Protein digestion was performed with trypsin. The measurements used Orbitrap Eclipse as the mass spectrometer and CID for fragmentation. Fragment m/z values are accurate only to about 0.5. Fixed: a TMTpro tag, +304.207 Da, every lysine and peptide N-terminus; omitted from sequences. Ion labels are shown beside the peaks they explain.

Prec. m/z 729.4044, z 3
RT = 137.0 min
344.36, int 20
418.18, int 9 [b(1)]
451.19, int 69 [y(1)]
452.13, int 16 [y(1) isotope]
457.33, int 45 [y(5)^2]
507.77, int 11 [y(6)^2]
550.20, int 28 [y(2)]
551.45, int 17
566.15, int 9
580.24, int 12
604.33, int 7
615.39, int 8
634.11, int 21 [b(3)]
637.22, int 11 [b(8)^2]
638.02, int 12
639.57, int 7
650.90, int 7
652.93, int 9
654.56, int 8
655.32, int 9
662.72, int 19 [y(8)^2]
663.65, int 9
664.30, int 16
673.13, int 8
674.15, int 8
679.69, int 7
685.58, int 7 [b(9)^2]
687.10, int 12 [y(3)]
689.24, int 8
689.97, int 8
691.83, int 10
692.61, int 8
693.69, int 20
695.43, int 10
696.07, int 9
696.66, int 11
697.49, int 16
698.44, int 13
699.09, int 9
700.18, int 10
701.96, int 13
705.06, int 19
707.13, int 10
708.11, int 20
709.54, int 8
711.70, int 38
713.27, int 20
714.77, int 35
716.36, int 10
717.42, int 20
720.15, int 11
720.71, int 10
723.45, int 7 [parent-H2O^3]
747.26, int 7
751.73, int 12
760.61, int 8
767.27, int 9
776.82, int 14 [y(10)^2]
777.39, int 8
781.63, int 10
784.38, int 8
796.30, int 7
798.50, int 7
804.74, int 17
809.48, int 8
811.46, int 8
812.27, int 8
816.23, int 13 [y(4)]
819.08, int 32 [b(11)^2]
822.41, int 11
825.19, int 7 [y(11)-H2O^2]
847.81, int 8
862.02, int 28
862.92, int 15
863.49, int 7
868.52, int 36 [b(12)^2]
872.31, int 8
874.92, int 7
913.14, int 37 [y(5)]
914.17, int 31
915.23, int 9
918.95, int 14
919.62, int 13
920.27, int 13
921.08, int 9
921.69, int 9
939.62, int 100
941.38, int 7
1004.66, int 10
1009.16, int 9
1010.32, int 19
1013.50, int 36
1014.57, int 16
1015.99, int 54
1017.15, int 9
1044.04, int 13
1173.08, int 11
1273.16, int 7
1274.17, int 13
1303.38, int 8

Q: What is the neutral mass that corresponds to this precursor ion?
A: By the relation M = (m/z − 1.00728) × 3, M is 2185.191 Da.

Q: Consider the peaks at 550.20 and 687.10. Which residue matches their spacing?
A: The gap equals 136.90 and corresponds to histidine (H), which has a residue mass of 137.06.

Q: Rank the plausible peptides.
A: ITDVEFYTPEHVK, near certain

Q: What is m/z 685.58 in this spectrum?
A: Ion b(9)^2 is the peak at m/z 685.58: the first 9 residues (ITDVEFYTP), charge 2+.

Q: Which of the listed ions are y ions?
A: y1, y2, y3, y4, y5, y6, y8 and y10.

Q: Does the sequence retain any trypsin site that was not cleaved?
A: Missed cleavages: none.

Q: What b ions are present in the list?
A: b1, b3, b8, b9, b11 and b12.